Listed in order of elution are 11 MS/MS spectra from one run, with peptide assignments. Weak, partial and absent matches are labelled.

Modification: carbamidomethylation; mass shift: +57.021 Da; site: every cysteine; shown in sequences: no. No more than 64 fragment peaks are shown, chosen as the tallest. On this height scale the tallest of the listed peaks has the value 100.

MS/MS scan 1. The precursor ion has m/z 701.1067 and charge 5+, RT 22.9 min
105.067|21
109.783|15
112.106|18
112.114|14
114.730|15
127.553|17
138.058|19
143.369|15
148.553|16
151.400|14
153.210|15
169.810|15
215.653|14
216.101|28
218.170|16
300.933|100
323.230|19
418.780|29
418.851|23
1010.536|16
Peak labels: no assignments
Peptide candidates: no confident match

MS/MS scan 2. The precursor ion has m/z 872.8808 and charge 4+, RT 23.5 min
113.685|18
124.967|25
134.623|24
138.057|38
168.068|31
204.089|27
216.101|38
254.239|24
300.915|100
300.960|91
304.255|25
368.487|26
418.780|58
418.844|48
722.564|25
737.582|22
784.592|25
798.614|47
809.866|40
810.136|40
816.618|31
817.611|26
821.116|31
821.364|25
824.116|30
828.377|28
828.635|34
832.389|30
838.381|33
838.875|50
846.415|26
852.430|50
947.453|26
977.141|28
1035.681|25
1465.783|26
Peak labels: no assignments
Peptide candidates: unassigned

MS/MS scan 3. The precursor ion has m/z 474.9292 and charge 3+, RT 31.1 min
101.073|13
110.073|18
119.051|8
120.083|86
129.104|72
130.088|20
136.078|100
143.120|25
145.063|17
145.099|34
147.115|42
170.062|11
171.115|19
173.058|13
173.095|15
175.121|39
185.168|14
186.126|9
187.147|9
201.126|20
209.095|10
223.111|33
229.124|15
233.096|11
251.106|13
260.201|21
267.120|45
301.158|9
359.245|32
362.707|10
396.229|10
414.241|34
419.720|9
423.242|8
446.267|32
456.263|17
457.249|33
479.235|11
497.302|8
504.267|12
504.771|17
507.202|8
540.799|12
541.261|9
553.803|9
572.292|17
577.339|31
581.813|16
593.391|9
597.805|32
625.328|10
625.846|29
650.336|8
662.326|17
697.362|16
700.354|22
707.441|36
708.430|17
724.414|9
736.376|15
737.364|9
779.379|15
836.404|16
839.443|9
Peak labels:
- 147.115: y1
- 497.302: y4
- 707.441: y6
- 540.799: y9²⁺
- 625.846: y11²⁺
- 173.095: b2
- 129.104: y1-H2O
- 130.088: y1-NH3
- 145.099: a2
- 110.073: immonium H
Peptide candidates:
1. TAGLCNVPIGHRK | 0.50
Likely interfering peptide: DGKLPADFTSNKK [z=3] - b2 173.058, b3 301.158, b4 414.241, y5 577.339, b7 697.362, y6 724.414, y7 839.443

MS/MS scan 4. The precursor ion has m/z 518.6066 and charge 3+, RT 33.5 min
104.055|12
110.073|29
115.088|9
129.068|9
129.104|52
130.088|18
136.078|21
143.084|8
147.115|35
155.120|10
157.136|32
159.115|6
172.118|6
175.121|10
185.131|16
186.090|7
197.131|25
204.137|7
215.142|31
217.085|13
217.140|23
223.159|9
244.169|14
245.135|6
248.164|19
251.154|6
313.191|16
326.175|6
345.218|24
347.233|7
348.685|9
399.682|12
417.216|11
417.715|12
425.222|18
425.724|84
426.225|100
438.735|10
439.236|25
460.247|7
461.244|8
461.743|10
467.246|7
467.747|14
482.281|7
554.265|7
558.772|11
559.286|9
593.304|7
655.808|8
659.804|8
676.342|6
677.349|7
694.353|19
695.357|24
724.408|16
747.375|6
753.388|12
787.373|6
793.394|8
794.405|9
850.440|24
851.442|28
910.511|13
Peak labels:
- 147.115: y1
- 248.164: y2
- 345.218: y3
- 482.281: y4
- 724.408: y6
- 910.511: y8
- 129.104: y1-H2O
- 130.088: y1-NH3
- 326.175: b3-H2O
- 215.142: a2
- 110.073: immonium H
Peptide candidates:
1. EITDGQSVEIHPTK | 0.90

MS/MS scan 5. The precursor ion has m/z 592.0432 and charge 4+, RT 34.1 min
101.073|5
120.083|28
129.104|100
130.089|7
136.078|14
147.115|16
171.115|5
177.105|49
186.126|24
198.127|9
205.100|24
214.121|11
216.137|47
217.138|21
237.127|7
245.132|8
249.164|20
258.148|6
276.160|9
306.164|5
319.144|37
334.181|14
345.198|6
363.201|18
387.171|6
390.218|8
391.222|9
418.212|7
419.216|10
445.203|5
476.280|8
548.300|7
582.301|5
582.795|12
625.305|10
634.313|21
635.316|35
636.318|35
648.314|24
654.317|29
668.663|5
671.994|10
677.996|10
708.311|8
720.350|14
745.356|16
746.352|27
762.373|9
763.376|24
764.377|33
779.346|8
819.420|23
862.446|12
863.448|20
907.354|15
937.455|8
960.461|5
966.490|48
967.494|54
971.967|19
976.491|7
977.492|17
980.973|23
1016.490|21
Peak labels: no assignments
Peptide candidates: no peptide assigned

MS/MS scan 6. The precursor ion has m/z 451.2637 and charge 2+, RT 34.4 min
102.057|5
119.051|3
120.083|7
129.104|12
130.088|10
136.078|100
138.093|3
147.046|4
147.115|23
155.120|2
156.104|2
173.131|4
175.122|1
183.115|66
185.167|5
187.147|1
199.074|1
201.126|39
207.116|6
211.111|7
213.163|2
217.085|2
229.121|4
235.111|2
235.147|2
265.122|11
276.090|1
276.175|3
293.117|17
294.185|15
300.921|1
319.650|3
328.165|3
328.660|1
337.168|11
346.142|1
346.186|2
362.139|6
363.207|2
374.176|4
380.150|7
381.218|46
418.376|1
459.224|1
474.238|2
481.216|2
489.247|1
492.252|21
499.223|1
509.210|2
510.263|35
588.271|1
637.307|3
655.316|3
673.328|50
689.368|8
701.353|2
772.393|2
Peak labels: no assignments
Peptide candidates: no reliable match

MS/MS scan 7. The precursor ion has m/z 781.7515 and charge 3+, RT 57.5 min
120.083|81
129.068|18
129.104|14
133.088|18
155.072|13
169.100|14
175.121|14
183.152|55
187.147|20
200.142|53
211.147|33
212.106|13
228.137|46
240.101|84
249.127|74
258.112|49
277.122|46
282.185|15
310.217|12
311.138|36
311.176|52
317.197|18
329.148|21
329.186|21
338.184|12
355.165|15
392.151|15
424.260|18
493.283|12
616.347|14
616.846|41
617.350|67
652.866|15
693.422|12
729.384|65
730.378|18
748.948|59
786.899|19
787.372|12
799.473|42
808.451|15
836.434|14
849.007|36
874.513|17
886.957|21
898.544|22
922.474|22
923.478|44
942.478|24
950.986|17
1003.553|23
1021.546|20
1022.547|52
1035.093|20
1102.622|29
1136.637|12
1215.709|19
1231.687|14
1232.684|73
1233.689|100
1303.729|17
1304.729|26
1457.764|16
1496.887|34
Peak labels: no assignments
Peptide candidates: no confident match

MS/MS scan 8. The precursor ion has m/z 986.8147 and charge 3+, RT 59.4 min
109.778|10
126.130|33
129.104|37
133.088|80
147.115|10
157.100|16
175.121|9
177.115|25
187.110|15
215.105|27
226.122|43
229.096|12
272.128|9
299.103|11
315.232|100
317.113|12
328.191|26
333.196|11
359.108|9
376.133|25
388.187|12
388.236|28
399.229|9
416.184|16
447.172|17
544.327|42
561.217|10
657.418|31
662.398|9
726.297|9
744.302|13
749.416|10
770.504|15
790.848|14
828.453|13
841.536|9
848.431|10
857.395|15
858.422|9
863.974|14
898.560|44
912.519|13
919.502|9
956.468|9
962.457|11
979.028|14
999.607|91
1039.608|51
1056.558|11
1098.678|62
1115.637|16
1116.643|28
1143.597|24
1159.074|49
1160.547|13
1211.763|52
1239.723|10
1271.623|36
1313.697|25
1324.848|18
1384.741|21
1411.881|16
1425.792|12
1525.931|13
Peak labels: no assignments
Peptide candidates: unknown

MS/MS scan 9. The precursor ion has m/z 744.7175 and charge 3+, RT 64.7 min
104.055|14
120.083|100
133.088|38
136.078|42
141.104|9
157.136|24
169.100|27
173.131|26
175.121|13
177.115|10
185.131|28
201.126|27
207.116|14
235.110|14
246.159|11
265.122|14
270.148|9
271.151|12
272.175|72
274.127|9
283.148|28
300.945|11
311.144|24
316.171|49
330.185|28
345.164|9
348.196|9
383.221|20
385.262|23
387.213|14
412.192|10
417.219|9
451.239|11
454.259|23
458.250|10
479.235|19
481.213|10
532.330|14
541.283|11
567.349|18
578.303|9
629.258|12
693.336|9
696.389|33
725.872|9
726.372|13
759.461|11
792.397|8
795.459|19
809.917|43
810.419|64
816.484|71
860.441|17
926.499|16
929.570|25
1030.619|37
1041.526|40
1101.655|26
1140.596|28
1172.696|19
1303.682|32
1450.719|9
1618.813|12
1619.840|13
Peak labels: no assignments
Peptide candidates: no peptide assigned

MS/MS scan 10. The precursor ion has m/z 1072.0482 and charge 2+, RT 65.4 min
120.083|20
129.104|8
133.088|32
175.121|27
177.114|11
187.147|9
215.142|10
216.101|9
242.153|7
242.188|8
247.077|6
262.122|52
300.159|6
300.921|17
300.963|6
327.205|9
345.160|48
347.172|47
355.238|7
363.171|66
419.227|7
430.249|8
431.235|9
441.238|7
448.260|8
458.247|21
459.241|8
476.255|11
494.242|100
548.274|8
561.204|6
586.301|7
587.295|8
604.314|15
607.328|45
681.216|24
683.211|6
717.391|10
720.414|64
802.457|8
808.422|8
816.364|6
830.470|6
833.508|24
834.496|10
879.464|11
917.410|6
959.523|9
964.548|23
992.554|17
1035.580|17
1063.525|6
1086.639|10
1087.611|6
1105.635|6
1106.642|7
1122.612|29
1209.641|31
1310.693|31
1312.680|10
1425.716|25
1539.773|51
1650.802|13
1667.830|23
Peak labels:
- 175.121: y1
- 347.172: y3
- 494.242: y4
- 607.328: y5
- 720.414: y6
- 964.548: y8
- 1035.580: y9
- 1122.612: y10
- 1209.641: y11
- 1310.693: y12
- 1425.716: y13
- 1539.773: y14
- 1667.830: y15
- 262.122: b2
- 363.171: b3
- 476.255: b4
- 604.314: b5
- 1650.802: y15-NH3
- 345.160: b3-H2O
- 458.247: b4-H2O
- 586.301: b5-H2O
- 587.295: b5-NH3
- 816.364: b7-NH3
- 917.410: b8-NH3
- 448.260: a4
- 1063.525: precursor-NH3²⁺
- 187.147: internal TL-CO
- 215.142: internal TL
- 216.101: internal NT
- 242.153: internal LQ
- 120.083: immonium F
Peptide candidates:
1. FNTLQNDTSSAMILIFGDR | 0.99

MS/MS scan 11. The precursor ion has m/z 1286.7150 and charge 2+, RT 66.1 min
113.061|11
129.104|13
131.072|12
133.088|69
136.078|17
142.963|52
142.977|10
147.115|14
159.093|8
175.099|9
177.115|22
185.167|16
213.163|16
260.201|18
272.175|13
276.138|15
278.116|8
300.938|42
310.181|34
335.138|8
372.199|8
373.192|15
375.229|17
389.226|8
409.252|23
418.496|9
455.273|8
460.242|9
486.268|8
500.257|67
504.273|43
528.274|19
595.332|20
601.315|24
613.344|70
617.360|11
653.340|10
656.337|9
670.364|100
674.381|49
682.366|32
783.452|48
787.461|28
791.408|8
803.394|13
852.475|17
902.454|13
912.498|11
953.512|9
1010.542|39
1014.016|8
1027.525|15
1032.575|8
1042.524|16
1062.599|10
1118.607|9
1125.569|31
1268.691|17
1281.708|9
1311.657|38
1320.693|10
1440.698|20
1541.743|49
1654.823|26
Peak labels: no assignments
Peptide candidates: unidentified

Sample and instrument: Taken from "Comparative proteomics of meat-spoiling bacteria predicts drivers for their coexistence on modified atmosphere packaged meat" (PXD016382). Sample details: material: bacterial cells; medium: meat simulation medium; time: exponential growth phase. Proteins were digested with trypsin. How were the spectra acquired? On Q Exactive HF-X, using HCD.